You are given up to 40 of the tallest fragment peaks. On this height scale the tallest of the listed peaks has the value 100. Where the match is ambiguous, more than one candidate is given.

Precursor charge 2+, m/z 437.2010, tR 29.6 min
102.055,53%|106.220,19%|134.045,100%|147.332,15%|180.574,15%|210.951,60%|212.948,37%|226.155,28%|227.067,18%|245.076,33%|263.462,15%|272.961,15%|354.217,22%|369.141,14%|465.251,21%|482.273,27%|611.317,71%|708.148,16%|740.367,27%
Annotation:
134.045,y1 +D
226.155,b2 +KP
354.217,b3 +Q
482.273,b4 +Q
611.317,b5 +E
740.367,b6 +E
245.076,y2-H2O
465.251,b4-NH3
102.055,E immonium
Suggested sequence: KPQQEED
Estimated probability: 98%
Runners-up: none in contention
Formula: C35H56N10O16; Precursor mass error: -0.1 ppm; Intensity explained: 63%; Cleavages seen: 5 of 6; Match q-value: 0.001; Precursor neutral mass: 872.387 Da; Peptide ends: one end was not made by the enzyme

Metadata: Experimental condition: material: tempeh; extract: SDS lysate, S-Trap tryptic peptides. Proteins were cut into peptides with trypsin. Fragmentation by HCD; spectra measured on Orbitrap Exploris 480.